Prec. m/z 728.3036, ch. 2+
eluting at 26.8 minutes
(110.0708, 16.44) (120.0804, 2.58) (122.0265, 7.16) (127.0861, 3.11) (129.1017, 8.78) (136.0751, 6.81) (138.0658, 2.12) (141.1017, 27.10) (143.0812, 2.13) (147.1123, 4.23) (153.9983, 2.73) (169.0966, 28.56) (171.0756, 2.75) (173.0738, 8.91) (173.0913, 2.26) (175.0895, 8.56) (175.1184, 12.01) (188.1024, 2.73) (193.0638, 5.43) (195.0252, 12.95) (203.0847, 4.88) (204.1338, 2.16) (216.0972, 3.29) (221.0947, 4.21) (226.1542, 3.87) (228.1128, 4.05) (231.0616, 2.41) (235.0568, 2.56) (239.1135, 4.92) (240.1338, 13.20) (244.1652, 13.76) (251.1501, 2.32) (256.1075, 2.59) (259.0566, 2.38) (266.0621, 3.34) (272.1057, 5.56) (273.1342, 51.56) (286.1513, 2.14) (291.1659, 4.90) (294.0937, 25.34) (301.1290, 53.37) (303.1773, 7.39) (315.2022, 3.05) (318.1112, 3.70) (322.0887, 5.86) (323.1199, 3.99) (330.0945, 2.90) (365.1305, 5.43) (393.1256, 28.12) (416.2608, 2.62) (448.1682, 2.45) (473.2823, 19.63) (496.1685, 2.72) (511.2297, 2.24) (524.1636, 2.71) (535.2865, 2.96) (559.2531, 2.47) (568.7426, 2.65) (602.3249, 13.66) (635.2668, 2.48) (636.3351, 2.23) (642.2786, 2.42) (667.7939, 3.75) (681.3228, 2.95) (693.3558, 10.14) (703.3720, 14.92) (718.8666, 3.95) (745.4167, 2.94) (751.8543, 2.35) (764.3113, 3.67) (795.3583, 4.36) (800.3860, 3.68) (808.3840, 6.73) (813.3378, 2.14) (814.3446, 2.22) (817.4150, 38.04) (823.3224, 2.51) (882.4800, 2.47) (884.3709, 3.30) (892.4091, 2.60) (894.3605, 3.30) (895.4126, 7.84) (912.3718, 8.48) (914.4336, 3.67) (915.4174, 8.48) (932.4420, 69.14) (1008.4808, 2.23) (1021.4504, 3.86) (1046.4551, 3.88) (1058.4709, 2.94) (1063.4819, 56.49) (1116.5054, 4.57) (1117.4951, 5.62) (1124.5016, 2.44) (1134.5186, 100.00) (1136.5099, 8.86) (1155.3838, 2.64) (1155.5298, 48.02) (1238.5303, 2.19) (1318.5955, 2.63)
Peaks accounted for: 175.1184 y1; 303.1773 y2; 416.2608 y3; 473.2823 y4; 602.3249 y5; 703.3720 y6; 817.4150 y7; 932.4420 y8; 1063.4819 y9; 1134.5186 y10; 322.0887 b2; 393.1256 b3; 524.1636 b4; 286.1513 y2-NH3; 800.3860 y7-NH3; 914.4336 y8-H2O; 915.4174 y8-NH3; 1046.4551 y9-NH3; 1116.5054 y10-H2O; 1117.4951 y10-NH3; 559.2531 y10-NH3^2; 195.0252 a1; 294.0937 a2; 365.1305 a3; 496.1685 a4; 175.0895 int(AM-CO); 188.1024 int(NT-CO); 203.0847 int(AM); 216.0972 int(NT); 318.1112 int(AMD)
Peptide candidates: {"C[Cysteinyl]VAMDNTEGLQR": "probable"}
Modifications: cysteinylation on C1; Share of listed intensity explained: 49%; Bonds covered: 10 of 11; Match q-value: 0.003; Precursor neutral mass: 1454.593 Da; Residues whose order the peaks leave open: C1-V2

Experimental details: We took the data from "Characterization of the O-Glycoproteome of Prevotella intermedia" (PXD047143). The biological material was derived from Prevotella intermedia ATCC 25611 = DSM 20706. The sample: strain: ATCC 25611. Digestion of the proteins employed trypsin. For these measurements the instrument was Orbitrap Fusion Lumos.